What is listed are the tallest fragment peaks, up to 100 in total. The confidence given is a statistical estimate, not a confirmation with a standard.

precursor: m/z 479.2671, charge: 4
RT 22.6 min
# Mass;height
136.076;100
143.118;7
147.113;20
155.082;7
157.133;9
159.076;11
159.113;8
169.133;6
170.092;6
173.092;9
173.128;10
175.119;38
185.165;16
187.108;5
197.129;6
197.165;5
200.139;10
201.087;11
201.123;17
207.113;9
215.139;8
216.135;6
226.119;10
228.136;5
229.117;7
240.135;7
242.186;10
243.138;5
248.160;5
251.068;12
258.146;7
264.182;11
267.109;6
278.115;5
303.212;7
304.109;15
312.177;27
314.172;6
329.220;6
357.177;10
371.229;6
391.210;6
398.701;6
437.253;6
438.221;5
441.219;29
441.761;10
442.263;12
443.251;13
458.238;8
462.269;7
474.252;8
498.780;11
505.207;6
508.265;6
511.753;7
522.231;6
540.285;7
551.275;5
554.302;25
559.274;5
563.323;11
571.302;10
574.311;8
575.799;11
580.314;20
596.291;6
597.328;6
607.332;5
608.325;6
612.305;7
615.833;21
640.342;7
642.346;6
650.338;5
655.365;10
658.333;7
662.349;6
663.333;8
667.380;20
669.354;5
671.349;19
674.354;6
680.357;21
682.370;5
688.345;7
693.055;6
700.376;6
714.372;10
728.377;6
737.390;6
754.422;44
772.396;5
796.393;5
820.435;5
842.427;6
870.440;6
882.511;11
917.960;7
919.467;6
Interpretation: LKEAIEAYNKSLIEHR
Confidence in the match: very strong, 99%
Elemental formula: C85H140N24O26; Bond coverage: 14 of 15; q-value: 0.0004; Neutral mass: 1913.039 Da; Stretches of unproven order: L1-K2
Fragment ions: 136.076 imm. Y, 173.092 EA-CO internal, 173.128 SL-CO internal, 175.119 y1, 201.087 EA internal, 201.123 SL internal, 216.135 KS internal, 240.135 KE-H2O internal, 242.186 b2, 258.146 KE internal, 267.109 EH internal, 278.115 YN internal, 312.177 y2, 314.172 EAI internal, 329.220 KSL internal, 371.229 b3, 441.219 y3, 441.761 y7^2, 442.263 b4, 443.251 SLIE internal, 498.780 y8^2, 508.265 b9-NH3^2, 554.302 y4, 571.302 y9-H2O^2, 580.314 y9^2, 615.833 y10^2, 667.380 y5, 671.349 y11-H2O^2, 680.357 y11^2, 728.377 y12-NH3^2, 737.390 y6-NH3, 754.422 y6, 882.511 y7

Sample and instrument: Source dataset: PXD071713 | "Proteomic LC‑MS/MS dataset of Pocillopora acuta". Sample species: Pocillopora acuta. Conditions of this sample: material: whole larvae (pool of 10); time: planula larva. Proteins were cut into peptides with trypsin. The measurements used Q Exactive HF as the mass spectrometer and HCD for fragmentation.